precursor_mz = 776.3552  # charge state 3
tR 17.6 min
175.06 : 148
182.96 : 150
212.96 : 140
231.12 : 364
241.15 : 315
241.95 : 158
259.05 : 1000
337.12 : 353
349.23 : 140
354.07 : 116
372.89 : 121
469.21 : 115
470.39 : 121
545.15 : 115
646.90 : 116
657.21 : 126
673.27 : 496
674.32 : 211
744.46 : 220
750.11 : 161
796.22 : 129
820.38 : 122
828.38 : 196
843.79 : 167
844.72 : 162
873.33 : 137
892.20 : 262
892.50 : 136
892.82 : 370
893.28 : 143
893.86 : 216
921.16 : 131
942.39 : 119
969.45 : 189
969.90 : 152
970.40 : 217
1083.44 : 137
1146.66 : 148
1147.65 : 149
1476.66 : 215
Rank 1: EEMPGPPLNSESGEEAPTGRDK (90%)
Modifications: none
Theoretical neutral mass: 2326.0383 Da
Explained intensity: 57%
Source protein: DNA-directed RNA polymerase I subunit RPA34 (POLR1G, O15446)
Residues: 479-500
Precursor neutral mass: 2326.044 Da
Cleavage: one end was not made by the enzyme
Stretches of unproven order: P7-L8, N9-E11, S12-E14, P17-K22
Identified fragments:
| m/z | ion |
|---|---|
| 231.12 | a2 |
| 241.15 | b2-H2O |
| 259.05 | b2 |
| 337.12 | y6^2 |
| 372.89 | y7^2 |
| 469.21 | b4-H2O |
| 646.90 | y19^3 |
| 673.27 | y6 |
| 674.32 | y6+i |
| 744.46 | y7 |
| 843.79 | y16^2 |
| 873.33 | y8 |
| 892.82 | y17^2 |
| 921.16 | y18^2 |
| 969.45 | y19^2 |
| 1146.66 | y11 |
| 1476.66 | y14 |

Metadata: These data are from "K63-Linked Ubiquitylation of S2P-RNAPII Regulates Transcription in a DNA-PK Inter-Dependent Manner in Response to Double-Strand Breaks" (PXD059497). Organism(s): Homo sapiens. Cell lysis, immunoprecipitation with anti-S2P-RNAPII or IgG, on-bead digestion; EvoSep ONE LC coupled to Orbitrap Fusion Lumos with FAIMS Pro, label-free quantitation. Sample conditions: strain: U2OS; material: cell lysate immunoprecipitate; treatment: untreated control; antibody: control IgG; extract: immunoprecipitation, on-bead digestion. Cleaved with trypsin. These are HCD spectra acquired on Orbitrap Fusion Lumos. Fragment m/z values are accurate only to about 0.5.